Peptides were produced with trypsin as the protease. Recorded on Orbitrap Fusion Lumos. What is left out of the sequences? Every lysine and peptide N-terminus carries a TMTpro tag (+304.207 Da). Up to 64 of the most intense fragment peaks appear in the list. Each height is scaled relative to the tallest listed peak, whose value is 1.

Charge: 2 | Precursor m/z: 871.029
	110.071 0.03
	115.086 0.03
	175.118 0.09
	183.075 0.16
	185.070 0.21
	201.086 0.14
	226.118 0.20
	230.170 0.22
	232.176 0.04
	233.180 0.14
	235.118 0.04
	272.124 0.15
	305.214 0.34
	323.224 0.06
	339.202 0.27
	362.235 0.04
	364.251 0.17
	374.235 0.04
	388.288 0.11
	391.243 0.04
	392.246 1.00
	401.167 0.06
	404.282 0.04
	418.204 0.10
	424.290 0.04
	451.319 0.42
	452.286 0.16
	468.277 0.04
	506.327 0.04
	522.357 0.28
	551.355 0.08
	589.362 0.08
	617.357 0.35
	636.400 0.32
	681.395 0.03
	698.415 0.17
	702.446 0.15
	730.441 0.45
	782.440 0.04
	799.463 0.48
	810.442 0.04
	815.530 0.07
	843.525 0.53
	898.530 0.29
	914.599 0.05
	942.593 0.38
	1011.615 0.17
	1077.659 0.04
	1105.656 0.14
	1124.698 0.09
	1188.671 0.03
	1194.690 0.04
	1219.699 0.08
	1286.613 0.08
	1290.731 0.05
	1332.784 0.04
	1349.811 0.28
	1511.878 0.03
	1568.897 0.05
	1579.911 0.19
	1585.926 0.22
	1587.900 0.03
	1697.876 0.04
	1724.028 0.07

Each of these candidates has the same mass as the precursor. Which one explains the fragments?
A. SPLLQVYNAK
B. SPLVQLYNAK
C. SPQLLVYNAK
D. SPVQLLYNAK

SPQLLVYNAK, labeled C.

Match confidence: 99%
Interpreted peaks: [(451.319, "y1 +K"), (522.357, "y2 +A"), (636.400, "y3 +N"), (799.463, "y4 +Y"), (898.530, "y5 +V"), (1011.615, "y6 +L"), (1124.698, "y7 +L"), (1349.811, "y9 +PQ"), (392.246, "b1 +S"), (617.357, "b3 +PQ"), (730.441, "b4 +L"), (843.525, "b5 +L"), (942.593, "b6 +V"), (1105.656, "b7 +Y"), (1219.699, "b8 +N"), (1290.731, "b9 +A"), (782.440, "y4-17"), (1332.784, "y9-17"), (364.251, "a1"), (589.362, "a3"), (702.446, "a4"), (815.530, "a5"), (914.599, "a6"), (1077.659, "a7"), (226.118, "int. PQ"), (339.202, "int. PQL"), (452.286, "int. PQLL"), (551.355, "int. PQLLV"), (305.214, "whole tag")]